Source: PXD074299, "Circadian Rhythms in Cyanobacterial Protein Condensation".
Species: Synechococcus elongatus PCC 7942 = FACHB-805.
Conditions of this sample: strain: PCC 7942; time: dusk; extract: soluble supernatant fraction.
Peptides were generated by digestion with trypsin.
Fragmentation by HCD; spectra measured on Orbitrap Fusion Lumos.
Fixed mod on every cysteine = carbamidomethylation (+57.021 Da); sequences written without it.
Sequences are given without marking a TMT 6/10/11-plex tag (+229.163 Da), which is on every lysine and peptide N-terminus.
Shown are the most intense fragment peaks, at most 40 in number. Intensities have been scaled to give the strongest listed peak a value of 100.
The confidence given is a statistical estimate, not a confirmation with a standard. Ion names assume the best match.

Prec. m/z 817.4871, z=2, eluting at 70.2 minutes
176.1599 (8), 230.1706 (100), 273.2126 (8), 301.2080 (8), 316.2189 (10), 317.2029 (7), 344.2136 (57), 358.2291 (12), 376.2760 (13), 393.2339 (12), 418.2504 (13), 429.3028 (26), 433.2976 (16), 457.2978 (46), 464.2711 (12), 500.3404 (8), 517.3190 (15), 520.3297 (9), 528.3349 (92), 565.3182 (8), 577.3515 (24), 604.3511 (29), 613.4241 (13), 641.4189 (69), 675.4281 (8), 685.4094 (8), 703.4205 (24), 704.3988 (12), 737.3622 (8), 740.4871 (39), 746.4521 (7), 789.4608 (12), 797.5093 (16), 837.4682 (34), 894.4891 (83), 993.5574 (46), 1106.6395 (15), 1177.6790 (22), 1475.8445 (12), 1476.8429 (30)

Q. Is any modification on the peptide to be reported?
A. No.

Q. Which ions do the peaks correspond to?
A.
- intact tag, 230.17
- a1, 316.22
- b1, 344.21
- y1, 376.28
- a2, 429.30
- y2, 433.30
- b2, 457.30
- a3, 500.34
- y3, 520.33
- b3, 528.33
- y4, 577.35
- a4, 613.42
- b4, 641.42
- b5, 740.49
- b6, 797.51
- y6, 837.47
- y7, 894.49
- y8, 993.56
- y9, 1106.64
- y10, 1177.68

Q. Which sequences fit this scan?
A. NIAIVGPYGSGK [high, 99%]